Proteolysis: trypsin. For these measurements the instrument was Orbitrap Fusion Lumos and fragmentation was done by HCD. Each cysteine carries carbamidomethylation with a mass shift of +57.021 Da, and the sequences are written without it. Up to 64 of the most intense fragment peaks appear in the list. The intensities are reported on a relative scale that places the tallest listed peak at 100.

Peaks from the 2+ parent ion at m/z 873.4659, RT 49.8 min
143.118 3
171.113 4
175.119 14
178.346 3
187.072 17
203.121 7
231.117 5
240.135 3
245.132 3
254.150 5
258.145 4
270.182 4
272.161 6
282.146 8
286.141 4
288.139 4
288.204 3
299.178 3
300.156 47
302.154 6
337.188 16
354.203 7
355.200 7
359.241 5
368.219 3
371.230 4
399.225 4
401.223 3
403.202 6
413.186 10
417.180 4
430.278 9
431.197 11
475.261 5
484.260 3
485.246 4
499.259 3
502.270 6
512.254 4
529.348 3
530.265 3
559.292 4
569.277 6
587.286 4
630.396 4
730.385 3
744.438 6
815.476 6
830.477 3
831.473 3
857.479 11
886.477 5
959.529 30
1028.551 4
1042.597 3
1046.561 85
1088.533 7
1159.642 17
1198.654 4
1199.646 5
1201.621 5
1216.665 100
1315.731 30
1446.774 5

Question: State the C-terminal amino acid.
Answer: Residue: arginine (R).

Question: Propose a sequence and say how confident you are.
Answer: EGLMVGISSGANTVAAIR
Reliability: 99%

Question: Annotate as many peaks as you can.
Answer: 143.118 internal GL-CO | 171.113 internal GL | 175.119 y1 | 187.072 b2 | 203.121 internal MV-CO | 231.117 internal MV | 240.135 internal GIS-H2O | 245.132 internal LM | 258.145 internal GIS | 270.182 internal VGI | 272.161 a3 | 282.146 b3-H2O | 288.139 internal MVG | 288.204 y2 | 300.156 b3 | 302.154 internal GLM | 359.241 y3 | 401.223 internal GLMV | 403.202 a4 | 413.186 b4-H2O | 430.278 y4 | 431.197 b4 | 502.270 a5 | 512.254 b5-H2O | 529.348 y5 | 530.265 b5 | 559.292 a6 | 569.277 b6-H2O | 587.286 b6 | 630.396 y6 | 744.438 y7 | 815.476 y8 | 959.529 y10 | 1028.551 y11-H2O | 1046.561 y11 | 1159.642 y12 | 1198.654 y13-H2O | 1199.646 y13-NH3 | 1216.665 y13 | 1315.731 y14 | 1446.774 y15

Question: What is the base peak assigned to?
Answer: What appears at m/z 1216.665 is y13, namely the last 13 residues (GISSGANTVAAIR), charge 1+.

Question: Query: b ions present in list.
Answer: b2, b3, b4, b5 and b6.